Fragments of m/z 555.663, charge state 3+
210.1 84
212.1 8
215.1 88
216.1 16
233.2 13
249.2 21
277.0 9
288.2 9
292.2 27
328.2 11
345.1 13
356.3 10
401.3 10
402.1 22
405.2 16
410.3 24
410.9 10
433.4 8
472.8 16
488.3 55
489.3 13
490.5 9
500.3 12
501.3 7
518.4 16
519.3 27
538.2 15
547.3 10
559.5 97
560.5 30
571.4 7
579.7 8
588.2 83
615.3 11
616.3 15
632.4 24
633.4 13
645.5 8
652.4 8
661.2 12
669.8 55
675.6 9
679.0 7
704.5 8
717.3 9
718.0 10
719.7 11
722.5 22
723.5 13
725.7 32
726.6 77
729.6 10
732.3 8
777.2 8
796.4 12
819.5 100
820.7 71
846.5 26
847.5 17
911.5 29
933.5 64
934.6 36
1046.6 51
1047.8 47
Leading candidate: TLLYKLNPYASILR (prob. 99%)
Chemical formula: C79H129N19O20 | Intensity explained: 52% | Backbone bonds with an ion: 11 of 13 | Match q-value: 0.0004 | Organism: Caenorhabditis elegans
Fragment ions:
m/z 288.2: y2
m/z 401.3: y3
m/z 488.3: y4
m/z 559.5: y5
m/z 722.5: y6
m/z 819.5: y7
m/z 410.3: y7(2+)
m/z 933.5: y8
m/z 1046.6: y9
m/z 588.2: y10(2+)
m/z 669.8: y11(2+)
m/z 725.7: y12(2+)
m/z 215.1: b2
m/z 328.2: b3
m/z 846.5: b7
m/z 472.8: b8(2+)
m/z 489.3: y4 iso1
m/z 560.5: y5 iso1
m/z 723.5: y6 iso1
m/z 847.5: b7 iso1
m/z 934.6: y8 iso1

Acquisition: The origin of the sample is Caenorhabditis elegans. The sample was digested using trypsin. Tandem mass spectra were obtained on Orbitrap Fusion Lumos by means of HCD fragmentation. Fragment tolerance: 0.5 m/z.